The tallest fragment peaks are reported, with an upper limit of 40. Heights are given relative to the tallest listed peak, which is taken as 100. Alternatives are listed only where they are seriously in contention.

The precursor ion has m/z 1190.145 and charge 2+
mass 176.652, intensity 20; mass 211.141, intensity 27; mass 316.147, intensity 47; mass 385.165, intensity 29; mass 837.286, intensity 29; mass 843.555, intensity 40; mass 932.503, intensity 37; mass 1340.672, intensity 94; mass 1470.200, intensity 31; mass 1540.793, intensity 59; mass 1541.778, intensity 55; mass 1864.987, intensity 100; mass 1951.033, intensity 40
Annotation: 1340.672 y12+ | 1540.793 y14+ | 932.503 y17++ | 1951.033 y18+ | 316.147 b3+ | 211.141 internal PL
Peptide: SDLLSPLLSLGQYLW[Trp->Kynurenin]AASLAEK (0.35) or something unlisted (0.65)

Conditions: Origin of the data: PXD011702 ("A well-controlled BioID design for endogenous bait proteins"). The material is from Homo sapiens. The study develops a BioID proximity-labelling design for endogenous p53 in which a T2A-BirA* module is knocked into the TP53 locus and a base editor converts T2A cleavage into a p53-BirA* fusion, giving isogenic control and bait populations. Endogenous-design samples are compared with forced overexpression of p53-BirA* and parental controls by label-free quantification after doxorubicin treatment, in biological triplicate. Experimental condition: strain: HCT116; material: cells; treatment: doxorubicin and biotin; dose: doxorubicin 1 µM; biotin 50 µM; time: 24 h; medium: McCoy's 5A with dialyzed FBS; extract: streptavidin enrichment of biotinylated proteins. Enzyme used for proteolysis: trypsin. The spectra were recorded on Q Exactive. The peak lists were processed by MaxQuant, which moves fragments of known charge to their 1+ m/z.